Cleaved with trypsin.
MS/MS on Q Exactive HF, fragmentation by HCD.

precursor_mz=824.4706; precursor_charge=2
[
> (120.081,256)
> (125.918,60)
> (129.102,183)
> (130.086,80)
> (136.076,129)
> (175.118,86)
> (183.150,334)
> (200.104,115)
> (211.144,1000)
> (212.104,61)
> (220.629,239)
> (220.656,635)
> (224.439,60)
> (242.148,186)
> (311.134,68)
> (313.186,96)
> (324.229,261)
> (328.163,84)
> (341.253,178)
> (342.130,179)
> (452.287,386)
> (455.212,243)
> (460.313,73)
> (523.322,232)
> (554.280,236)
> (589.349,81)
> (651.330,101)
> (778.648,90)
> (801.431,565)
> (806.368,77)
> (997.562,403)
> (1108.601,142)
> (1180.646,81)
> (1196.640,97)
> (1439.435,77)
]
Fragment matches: y1-18 (129.102); y1-17 (130.086); a2 (183.150); internal QA (200.104); b2 (211.144); internal LQ (242.148); internal ALQ (313.186); b3 (324.229); internal QAQ (328.163); internal PDE (342.130); b4 (452.287); internal PDEL (455.212); y4 (460.313); b5 (523.322); internal PDELV (554.280); y5 (589.349); internal PVPDEL (651.330); y7 (801.431); y9 (997.562); y10-17 (1108.601); y11 (1196.640)
Assignment: (+26.02)-LALQAQPVPDELVTK (prob. 90%)
PTMs: an acetaldehyde adduct on the N-terminus; Monoisotopic mass: 1646.9243 Da; Precursor error: +1.4 ppm; Explained intensity: 71%